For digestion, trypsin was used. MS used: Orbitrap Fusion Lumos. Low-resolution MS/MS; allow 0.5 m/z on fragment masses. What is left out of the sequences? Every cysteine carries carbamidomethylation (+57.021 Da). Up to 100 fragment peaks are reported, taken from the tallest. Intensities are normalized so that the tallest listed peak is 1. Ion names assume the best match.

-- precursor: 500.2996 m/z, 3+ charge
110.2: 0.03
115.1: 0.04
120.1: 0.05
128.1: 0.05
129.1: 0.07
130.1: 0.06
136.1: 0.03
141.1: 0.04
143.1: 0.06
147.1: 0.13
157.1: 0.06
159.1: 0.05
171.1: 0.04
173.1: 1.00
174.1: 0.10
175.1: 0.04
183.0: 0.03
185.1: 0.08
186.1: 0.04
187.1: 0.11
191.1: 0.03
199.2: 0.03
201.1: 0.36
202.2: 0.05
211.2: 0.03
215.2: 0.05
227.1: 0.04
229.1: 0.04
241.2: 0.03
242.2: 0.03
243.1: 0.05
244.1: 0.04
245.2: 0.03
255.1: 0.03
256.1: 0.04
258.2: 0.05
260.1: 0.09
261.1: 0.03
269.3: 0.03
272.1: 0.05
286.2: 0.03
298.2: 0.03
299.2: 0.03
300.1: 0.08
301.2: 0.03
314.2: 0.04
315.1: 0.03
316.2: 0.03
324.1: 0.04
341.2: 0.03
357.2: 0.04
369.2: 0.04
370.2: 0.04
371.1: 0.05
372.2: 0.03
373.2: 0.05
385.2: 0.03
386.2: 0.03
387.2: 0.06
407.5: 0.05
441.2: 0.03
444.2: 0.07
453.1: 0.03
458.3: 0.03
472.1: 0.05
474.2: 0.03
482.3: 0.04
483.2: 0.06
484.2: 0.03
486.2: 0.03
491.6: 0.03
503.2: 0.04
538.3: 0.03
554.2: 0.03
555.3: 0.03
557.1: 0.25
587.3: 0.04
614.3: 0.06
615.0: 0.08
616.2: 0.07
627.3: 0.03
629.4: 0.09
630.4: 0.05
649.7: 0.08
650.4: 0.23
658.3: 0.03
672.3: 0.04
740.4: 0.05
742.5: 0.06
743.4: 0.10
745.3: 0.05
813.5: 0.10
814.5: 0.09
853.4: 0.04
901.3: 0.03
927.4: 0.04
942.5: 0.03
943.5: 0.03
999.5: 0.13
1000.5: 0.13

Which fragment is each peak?
  147.1 y1
  444.2 y4
  999.5 y9
  649.7 y12^2
  201.1 b2
  272.1 b3
  385.2 b4
  629.4 b6
  173.1 a2
  630.4 b6 isotope

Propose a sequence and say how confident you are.
ISALDEELLALLAK
Confidence in the match: 0.85
Other candidates: VVIGSTAVKSPDVVK 0.10
Another sequence also explains some of the peaks.

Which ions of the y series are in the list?
y1, y4, y9 and y12.